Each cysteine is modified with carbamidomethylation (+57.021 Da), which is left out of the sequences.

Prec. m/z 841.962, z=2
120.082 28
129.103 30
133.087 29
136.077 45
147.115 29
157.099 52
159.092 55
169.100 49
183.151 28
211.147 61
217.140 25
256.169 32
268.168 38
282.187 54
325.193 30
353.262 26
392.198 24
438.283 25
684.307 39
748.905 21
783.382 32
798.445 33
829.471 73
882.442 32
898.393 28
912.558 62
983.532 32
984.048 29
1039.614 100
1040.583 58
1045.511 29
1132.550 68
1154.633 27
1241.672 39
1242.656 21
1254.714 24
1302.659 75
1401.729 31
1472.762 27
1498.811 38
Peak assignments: y1 +K = 147.115, y3 +NM = 392.198, y5 +YE = 684.307, y6 +V = 783.382, y7 +V = 882.442, y8 +Y = 1045.511, y9 +S = 1132.550, y11 +GI = 1302.659, y12 +V = 1401.729, y13 +A = 1472.762, b2 +LP = 211.147, b3 +A = 282.187, b5 +VG = 438.283, y1-H2O = 129.103, a2 = 183.151, internal PAV = 268.168, internal PAVG = 325.193, immonium Y = 136.077
Peptide: LPAVGISYVVYENMK
Est. probability: 90%
PTMs: none; Molecular formula: C78H123N17O22S; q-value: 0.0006; Observed mass: 1681.909 Da; Peptide ends: one end was not made by the enzyme; Order taken from the database: L1-P2, Y11-E12, N13-M14

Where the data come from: The sample material stems from Homo sapiens. Recorded for this sample: strain: HK-2; material: cells. Protease: trypsin. Fragmentation was carried out by HCD, with Q Exactive as the instrument.